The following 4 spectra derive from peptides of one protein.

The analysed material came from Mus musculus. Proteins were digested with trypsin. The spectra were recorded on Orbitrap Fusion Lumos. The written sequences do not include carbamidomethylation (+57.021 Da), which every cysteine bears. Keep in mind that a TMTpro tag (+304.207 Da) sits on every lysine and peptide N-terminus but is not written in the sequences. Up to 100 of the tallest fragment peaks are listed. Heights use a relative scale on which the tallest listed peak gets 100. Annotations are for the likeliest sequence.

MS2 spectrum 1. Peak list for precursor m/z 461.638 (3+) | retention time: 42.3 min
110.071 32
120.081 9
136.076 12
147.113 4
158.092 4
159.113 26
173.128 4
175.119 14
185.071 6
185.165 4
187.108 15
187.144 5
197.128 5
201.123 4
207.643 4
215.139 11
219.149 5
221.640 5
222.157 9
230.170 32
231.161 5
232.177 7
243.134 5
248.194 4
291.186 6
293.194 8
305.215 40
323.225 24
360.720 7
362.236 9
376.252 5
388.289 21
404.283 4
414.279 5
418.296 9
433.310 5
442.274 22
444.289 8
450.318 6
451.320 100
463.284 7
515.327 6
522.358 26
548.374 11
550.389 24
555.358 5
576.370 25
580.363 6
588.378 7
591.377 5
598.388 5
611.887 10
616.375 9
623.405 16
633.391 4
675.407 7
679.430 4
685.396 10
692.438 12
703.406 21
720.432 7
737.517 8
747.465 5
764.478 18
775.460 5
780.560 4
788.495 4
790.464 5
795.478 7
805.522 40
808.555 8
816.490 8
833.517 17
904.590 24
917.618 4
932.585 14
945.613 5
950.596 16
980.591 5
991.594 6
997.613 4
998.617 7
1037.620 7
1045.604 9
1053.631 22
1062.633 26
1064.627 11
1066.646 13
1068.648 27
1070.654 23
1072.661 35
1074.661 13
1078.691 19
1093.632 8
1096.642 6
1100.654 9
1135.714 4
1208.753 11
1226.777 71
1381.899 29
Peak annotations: 231.16 (b1(2+)) | 305.22 (whole tag) | 360.72 (b4(2+)) | 433.31 (y1-H2O) | 451.32 (y1) | 515.33 (b2-NH3) | 550.39 (y2) | 616.38 (b3-NH3) | 692.44 (a4) | 703.41 (b4-NH3) | 720.43 (b4) | 805.52 (a5) | 816.49 (b5-NH3) | 833.52 (b5) | 904.59 (a6) | 932.59 (b6)
Suggested sequence: RATSIVK
Confidence in the match: 0.95

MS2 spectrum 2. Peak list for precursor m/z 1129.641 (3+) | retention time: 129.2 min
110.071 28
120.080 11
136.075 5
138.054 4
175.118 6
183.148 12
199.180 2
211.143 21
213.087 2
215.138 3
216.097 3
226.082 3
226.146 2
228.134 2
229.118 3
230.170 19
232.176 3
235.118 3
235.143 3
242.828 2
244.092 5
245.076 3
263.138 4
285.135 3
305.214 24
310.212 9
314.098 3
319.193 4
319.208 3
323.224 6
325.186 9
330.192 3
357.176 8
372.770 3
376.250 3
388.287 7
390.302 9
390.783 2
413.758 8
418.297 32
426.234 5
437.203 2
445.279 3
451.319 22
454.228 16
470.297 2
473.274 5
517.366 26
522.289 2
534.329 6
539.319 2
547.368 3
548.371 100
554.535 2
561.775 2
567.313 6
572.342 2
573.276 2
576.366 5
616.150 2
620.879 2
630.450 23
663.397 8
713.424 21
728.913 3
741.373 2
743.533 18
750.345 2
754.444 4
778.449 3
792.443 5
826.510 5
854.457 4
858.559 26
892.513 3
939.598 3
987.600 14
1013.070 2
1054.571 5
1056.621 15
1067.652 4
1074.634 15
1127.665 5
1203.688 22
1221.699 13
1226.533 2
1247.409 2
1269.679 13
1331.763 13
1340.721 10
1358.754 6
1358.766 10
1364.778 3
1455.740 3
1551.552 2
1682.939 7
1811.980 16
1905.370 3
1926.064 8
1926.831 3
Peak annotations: 110.07 (Imm-H) | 120.08 (Imm-F) | 136.08 (Imm-Y) | 183.15 (internal PL-CO) | 211.14 (internal PL) | 213.09 (internal DP) | 216.10 (internal NE-CO) | 226.08 (internal NE-H2O) | 228.13 (internal LN) | 229.12 (internal LD) | 235.12 (internal HP) | 235.14 (internal VY-CO) | 244.09 (internal NE) | 245.08 (internal DE) | 263.14 (internal VY) | 285.14 (internal FH) | 305.21 (whole tag) | 310.21 (internal LVP) | 325.19 (internal PLN) | 357.18 (internal LNE) | 390.30 (a1) | 418.30 (b1) | 451.32 (y1) | 454.23 (internal PLNE) | 473.27 (internal PLVY) | 517.37 (b2) | 548.37 (y2) | 567.31 (internal PLNEL) | 572.34 (internal PLVYV) | 630.45 (b3) | 663.40 (y3) | 743.53 (b4) | 792.44 (y4) | 858.56 (b5) | 987.60 (b6) | 1054.57 (y6) | 1056.62 (b7-H2O) | 1074.63 (b7) | 1203.69 (b8-H2O) | 1221.70 (b8) | 1358.77 (b9) | 1682.94 (b12) | 1811.98 (b13)
Suggested sequence: IVLLDESFHPLNELVPLVYVEDPK
Confidence in the match: 0.99

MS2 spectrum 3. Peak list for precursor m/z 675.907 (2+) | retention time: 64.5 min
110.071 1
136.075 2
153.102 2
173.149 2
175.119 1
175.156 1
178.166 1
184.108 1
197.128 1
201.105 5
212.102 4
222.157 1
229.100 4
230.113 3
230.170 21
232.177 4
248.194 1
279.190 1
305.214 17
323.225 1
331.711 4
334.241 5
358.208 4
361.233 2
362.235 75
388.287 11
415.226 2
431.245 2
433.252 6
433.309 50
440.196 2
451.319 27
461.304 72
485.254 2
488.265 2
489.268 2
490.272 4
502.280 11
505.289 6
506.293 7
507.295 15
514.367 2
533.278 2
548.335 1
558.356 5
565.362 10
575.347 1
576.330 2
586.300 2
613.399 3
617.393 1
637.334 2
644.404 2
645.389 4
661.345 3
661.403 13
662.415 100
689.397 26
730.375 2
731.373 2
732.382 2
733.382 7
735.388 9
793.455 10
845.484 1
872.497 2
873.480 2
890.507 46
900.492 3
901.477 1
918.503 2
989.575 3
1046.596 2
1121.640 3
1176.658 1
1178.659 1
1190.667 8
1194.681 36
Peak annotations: 184.11 (internal PN-CO) | 197.13 (internal VP) | 201.11 (internal PM-CO) | 212.10 (internal PN) | 229.10 (internal PM) | 305.21 (whole tag) | 334.24 (a1) | 362.24 (b1) | 433.31 (a2) | 440.20 (internal PMPN) | 451.32 (y1) | 461.30 (b2) | 548.34 (y2-NH3) | 558.36 (b3) | 565.36 (y2) | 644.40 (y3-H2O) | 645.39 (y3-NH3) | 661.40 (a4) | 662.42 (y3) | 689.40 (b4) | 793.46 (y4) | 872.50 (a6) | 873.48 (y5-NH3) | 890.51 (y5) | 900.49 (b6) | 989.58 (y6)
Suggested sequence: GVPMPNK
Confidence in the match: 0.99

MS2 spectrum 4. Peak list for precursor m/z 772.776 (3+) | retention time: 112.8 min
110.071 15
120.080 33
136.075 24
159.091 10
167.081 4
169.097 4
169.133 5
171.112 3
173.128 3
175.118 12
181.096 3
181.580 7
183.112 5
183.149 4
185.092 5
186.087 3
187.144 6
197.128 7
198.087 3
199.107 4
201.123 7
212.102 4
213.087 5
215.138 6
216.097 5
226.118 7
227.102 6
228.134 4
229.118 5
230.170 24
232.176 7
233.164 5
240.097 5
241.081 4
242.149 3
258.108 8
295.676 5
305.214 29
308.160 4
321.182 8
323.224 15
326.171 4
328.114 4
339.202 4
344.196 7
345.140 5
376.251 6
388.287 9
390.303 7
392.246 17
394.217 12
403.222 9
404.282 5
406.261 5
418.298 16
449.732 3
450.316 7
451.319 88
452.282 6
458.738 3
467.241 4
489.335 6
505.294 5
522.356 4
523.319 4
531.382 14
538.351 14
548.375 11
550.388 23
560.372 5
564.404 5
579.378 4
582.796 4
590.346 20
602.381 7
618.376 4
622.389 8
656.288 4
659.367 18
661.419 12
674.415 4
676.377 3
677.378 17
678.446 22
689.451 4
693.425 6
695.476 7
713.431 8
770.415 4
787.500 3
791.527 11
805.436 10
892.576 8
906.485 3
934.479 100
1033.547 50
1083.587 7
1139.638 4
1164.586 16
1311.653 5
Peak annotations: 120.08 (Imm-F) | 171.11 (internal PT-CO) | 181.10 (internal PT-H2O) | 187.14 (internal LT-CO) | 197.13 (internal LT-H2O) | 198.09 (internal SQ-H2O) | 199.11 (internal PT) | 201.12 (internal EV-CO) | 215.14 (internal LT) | 216.10 (internal SQ) | 228.13 (internal QV) | 229.12 (internal EV) | 240.10 (internal QE-H2O) | 242.15 (internal IQ) | 258.11 (internal QE) | 305.21 (whole tag) | 345.14 (internal SQE) | 392.25 (b1) | 451.32 (y1) | 550.39 (y2) | 590.35 (b3) | 659.37 (b4-H2O) | 661.42 (y3-NH3) | 677.38 (b4) | 678.45 (y3) | 791.53 (y4) | 805.44 (b5) | 892.58 (y5) | 906.49 (a6) | 934.48 (b6) | 1033.55 (b7) | 1164.59 (b8) | 1311.65 (b9)
Suggested sequence: SPTSQEVMFLTIQVK
Confidence in the match: 0.99

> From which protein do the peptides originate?
Alpha-2-macroglobulin (A2M, Q7SIH1, Bos taurus).